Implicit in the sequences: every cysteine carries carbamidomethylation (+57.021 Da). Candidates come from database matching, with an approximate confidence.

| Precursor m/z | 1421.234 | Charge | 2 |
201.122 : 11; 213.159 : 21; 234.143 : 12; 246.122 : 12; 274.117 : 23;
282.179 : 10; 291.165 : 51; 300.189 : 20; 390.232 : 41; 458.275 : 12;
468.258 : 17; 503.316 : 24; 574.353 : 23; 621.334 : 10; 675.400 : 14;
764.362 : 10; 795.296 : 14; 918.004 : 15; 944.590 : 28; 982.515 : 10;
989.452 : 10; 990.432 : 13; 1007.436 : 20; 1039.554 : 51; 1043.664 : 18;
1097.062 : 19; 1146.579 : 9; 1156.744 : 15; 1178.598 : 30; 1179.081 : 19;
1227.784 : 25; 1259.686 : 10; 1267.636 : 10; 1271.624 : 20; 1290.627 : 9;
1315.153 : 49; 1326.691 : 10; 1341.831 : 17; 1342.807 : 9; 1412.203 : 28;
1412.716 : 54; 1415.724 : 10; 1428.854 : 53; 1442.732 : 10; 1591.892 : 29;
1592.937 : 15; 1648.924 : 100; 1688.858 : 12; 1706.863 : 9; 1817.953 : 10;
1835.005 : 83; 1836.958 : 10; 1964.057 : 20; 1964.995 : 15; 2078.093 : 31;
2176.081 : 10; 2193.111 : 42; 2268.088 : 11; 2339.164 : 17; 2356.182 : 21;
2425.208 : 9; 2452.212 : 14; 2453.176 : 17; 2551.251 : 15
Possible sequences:
* VLSWYDNEWGYSNALVRLTALVGSK [0.99]
Formula: C131H197N33O38 | Theoretical neutral mass: 2840.4497 Da | Bonds covered: 21 of 24 | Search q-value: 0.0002
Identified fragments: 1648.924 [y16] | 1835.005 [y17] | 1412.716 [prec-NH3^2] | 1428.854 [y14] | 1039.554 [y19^2] | 291.165 [y3] | 1315.153 [y23^2] | 2193.111 [y20] | 390.232 [y4] | 2078.093 [y19] | 1178.598 [y21^2] | 1591.892 [y15] | 1412.203 [prec-H2O^2] | 944.590 [y9] | 1227.784 [y12] | 503.316 [y5] | 574.353 [y6] | 274.117 [int(SW)] | 2356.182 [y21] | 213.159 [b2] | 1007.436 [b8] | 1271.624 [y22^2] | 300.189 [b3] | 1964.057 [y18] | 1097.062 [y20^2] | 1043.664 [y10] | 1341.831 [y13] | 2339.164 [b20] | 468.258 [b4-H2O] | 1156.744 [y11] | 2551.251 [b22] | 918.004 [y17^2] | 675.400 [y7] | 2452.212 [b21] | 990.432 [b8-NH3] | 234.143 [y2] | 246.122 [int(SW-CO)] | 2268.088 [b19] | 201.122 [int(LS)] | 282.179 [b3-H2O] | 2176.081 [y20-NH3] | 982.515 [y18^2] | 1817.953 [y17-NH3] | 764.362 [b6] | 1267.636 [b22-NH3^2] | 989.452 [b8-H2O]

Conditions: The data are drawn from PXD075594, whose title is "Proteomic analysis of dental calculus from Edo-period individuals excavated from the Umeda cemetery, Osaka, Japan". Sample conditions: organism: Homo sapiens; material: dental calculus (archaeological). The protease used was trypsin. The fragmentation method was HCD, and the measurements were made on Q Exactive Plus.